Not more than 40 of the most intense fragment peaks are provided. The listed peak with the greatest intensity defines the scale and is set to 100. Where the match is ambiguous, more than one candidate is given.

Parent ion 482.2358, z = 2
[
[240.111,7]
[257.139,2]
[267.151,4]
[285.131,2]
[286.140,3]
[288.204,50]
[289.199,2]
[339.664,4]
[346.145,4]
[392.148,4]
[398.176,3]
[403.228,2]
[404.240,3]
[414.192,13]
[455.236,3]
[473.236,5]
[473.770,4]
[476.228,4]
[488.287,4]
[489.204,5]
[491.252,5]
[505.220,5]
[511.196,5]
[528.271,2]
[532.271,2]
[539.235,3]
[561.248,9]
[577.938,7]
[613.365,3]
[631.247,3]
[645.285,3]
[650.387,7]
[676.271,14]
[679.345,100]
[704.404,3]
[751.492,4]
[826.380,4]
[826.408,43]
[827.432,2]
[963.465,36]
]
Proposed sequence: HFFEDLR - confident
Calculated mass: 962.4610 Da | Precursor mass error: -4.1 ppm | Explained intensity: 72% | Bond coverage: 5 of 6 | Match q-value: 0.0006 | Measured neutral mass: 962.457 Da
Explained peaks:
m/z 257.139: a2
m/z 285.131: b2
m/z 288.204: y2
m/z 403.228: y3
m/z 414.192: b3-H2O
m/z 473.236: p-H2O²⁺
m/z 532.271: y4
m/z 561.248: b4
m/z 676.271: b5
m/z 679.345: y5
m/z 826.408: y6
m/z 963.465: p

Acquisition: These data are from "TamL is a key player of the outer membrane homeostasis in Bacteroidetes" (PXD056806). Sample source (organism): Flavobacterium johnsoniae. Conditions of this sample: medium: CYE medium. Protease for the digest: trypsin. Instrument = timsTOF Pro.